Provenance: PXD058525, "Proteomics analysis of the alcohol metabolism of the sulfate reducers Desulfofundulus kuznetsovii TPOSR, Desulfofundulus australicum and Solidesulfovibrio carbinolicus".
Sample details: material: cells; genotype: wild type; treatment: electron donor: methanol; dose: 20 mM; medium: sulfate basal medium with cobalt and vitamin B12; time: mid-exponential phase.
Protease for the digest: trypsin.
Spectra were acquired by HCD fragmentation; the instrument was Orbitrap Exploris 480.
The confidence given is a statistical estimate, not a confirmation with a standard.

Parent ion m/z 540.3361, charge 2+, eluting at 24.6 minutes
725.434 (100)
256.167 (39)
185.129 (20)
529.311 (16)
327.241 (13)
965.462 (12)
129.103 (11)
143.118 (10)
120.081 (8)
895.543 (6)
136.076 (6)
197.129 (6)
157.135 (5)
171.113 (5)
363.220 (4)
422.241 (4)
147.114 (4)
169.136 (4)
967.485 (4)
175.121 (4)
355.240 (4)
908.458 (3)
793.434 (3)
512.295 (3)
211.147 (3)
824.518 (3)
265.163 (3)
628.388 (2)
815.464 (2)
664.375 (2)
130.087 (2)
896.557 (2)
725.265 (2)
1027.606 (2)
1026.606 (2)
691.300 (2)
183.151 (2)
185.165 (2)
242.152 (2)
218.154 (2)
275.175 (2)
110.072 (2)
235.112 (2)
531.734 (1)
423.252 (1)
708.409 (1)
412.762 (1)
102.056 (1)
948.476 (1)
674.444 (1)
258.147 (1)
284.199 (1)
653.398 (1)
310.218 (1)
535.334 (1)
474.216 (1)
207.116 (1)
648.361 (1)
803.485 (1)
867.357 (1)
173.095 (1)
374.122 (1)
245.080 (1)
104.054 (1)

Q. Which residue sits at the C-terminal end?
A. Arginine, written R.

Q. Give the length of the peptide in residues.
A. Residues: 11.

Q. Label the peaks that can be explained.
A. 175.121 y1 +R | 529.311 y5 | 265.163 y5 2+ | 628.388 y6 +V | 725.434 y7 +P | 363.220 y7 2+ | 824.518 y8 +V | 412.762 y8 2+ | 895.543 y9 +A | 185.129 b2 +LA | 256.167 b3 +A | 355.240 b4 +V | 512.295 y5-NH3 | 708.409 y7-NH3 | 157.135 a2 | 327.241 a4 | 143.118 AV-CO internal | 169.136 VP-CO internal | 171.113 AV internal | 183.151 PI-CO internal | 197.129 VP internal | 211.147 PI internal | 242.152 AAV internal | 258.147 ISG internal

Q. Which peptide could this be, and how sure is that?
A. LAAVPVPISGR, very high, 99%

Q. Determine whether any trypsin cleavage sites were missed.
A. No site was missed.

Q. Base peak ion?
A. m/z 725.434 is labelled y7, which refers to the last 7 residues (PVPISGR), charge 1+.

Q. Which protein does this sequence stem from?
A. Uncharacterized protein (C3Y92_18300, A0A4V0YRA1, Solidesulfovibrio carbinolicus), residues 277 to 287.